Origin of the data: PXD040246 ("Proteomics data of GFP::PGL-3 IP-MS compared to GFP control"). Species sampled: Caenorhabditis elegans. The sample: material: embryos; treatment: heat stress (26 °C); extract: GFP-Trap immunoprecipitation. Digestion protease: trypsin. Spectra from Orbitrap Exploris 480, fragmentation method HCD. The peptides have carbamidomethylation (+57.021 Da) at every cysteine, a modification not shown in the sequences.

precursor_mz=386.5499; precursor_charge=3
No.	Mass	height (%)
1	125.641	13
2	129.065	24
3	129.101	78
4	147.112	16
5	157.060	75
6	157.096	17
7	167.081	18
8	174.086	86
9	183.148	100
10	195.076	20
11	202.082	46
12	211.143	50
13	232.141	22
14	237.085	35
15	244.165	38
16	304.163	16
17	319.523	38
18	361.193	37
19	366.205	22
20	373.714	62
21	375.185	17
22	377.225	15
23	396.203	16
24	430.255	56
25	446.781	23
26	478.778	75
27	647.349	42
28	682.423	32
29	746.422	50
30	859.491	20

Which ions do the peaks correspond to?
147.112: y1 | 244.165: y2 | 647.349: y5 | 746.422: y6 | 373.714: y6²⁺ | 430.255: y7²⁺ | 478.778: y8²⁺ | 319.523: y8³⁺ | 202.082: b2 | 129.101: y1-H2O | 682.423: y6-CH4SO | 446.781: y8-CH4SO²⁺ | 174.086: a2 | 183.148: PI-CO internal | 211.143: PI internal

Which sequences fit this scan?
#1 NSPIVM[+15.9949]QKPK - 99%